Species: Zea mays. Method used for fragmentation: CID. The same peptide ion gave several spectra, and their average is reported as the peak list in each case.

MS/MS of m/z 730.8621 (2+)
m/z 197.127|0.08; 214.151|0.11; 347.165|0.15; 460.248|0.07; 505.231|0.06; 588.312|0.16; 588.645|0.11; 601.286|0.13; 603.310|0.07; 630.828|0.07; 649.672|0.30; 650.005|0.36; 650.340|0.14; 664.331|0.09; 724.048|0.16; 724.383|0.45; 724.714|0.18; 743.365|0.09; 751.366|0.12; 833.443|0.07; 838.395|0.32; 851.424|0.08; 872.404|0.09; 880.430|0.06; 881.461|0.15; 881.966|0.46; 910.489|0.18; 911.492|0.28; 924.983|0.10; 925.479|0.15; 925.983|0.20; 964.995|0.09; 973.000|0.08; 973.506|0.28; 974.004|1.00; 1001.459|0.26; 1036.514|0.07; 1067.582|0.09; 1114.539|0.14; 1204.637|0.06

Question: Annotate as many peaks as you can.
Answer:
y6 664.331
y7 751.366
y8 838.395
y9 1001.459
b3 347.165
b4 460.248
b10 1114.539

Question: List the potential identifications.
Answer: {"AFQLYSSGIFDGR": "99%"}

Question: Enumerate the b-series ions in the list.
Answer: b3, b4 and b10.